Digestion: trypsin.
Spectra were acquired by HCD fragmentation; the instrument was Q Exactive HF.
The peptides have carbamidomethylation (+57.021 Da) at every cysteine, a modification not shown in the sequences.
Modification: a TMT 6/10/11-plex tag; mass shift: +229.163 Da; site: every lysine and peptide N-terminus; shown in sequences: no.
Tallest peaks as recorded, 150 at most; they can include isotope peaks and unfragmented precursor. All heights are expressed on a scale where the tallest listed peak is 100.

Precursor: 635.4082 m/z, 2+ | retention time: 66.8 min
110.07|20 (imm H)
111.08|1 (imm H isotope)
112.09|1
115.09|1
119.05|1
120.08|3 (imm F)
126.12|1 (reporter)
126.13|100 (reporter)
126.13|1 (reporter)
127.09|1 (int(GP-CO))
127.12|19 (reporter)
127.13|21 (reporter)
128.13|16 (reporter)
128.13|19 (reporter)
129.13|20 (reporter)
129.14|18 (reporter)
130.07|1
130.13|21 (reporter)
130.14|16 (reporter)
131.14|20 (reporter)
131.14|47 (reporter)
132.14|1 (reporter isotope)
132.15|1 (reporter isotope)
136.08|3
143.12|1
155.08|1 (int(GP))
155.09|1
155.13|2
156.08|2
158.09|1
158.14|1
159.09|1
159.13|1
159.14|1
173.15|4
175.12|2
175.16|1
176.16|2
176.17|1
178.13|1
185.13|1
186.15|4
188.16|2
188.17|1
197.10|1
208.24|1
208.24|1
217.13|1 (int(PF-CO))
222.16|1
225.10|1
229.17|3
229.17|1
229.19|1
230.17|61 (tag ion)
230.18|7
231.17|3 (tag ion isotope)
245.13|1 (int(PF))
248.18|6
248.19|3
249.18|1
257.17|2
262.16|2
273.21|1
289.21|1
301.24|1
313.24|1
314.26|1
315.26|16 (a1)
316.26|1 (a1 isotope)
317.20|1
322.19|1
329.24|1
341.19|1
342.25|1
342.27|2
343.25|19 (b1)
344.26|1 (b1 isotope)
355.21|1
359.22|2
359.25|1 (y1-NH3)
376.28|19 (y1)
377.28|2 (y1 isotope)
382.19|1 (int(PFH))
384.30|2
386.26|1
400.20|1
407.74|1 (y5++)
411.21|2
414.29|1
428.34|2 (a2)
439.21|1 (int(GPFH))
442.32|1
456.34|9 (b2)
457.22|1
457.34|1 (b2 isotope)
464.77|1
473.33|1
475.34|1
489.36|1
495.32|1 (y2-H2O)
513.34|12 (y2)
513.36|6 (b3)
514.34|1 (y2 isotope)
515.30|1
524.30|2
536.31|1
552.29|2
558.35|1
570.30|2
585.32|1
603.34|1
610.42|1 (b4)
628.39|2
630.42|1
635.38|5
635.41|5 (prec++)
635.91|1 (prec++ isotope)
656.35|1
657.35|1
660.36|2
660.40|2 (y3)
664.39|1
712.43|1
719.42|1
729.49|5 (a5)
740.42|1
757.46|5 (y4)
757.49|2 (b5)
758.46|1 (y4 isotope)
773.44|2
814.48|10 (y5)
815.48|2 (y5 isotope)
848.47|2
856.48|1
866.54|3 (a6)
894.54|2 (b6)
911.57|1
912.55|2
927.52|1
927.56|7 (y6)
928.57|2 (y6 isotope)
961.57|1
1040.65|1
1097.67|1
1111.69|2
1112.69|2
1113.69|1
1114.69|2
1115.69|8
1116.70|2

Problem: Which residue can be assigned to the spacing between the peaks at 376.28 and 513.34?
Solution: For a gap of 137.06, the match is histidine (H), with residue mass 137.06.

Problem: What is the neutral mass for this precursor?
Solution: Computed: 1268.802 Da. Method: (m/z − 1.00728) × 2.

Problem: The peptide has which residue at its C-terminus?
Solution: K, lysine.

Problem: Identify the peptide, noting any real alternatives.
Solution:
1) ILGPFHK [99%]